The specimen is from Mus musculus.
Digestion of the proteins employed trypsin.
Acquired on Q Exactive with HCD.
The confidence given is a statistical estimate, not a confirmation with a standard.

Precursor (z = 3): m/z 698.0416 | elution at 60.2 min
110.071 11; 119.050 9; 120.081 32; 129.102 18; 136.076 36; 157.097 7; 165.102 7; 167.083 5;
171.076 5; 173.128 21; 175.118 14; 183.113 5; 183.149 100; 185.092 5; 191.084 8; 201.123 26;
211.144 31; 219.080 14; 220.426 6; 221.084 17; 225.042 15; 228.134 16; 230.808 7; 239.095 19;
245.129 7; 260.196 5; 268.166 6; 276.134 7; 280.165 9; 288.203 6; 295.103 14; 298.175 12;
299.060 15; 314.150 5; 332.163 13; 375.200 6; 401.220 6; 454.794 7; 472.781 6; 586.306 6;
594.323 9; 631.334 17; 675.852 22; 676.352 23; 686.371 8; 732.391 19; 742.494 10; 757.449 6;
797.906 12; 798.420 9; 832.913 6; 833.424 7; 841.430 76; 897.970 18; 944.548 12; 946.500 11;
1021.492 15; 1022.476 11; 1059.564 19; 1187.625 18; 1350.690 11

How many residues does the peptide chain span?
The peptide is 18 residues long.

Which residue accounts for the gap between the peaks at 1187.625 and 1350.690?
Measured gap 163.065 versus residue mass 163.063: a match to tyrosine (Y).

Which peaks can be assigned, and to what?
175.118 = y1, 288.203 = y2, 742.494 = y6, 944.548 = y8, 472.781 = y8(2+), 1059.564 = y9, 1187.625 = y10, 594.323 = y10(2+), 1350.690 = y11, 675.852 = y11(2+), 732.391 = y12(2+), 797.906 = y13(2+), 841.430 = y14(2+), 897.970 = y15(2+), 946.500 = y16(2+), 631.334 = y16(3+), 201.123 = b2, 298.175 = b3, 832.913 = y14-NH3(2+), 183.113 = b2-H2O, 280.165 = b3-H2O, 173.128 = a2, 157.097 = internal SP-CO, 167.083 = internal SP-H2O, 183.149 = internal PI-CO, 185.092 = internal SP, 191.084 = internal SM-CO, 211.144 = internal PI, 219.080 = internal SM, 245.129 = internal ML, 314.150 = internal ISM-H2O, 332.163 = internal ISM, 136.076 = immonium Y, 676.352 = y11(2+) isotope

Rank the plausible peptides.
- LSPISMLYQDSDKNVILR: high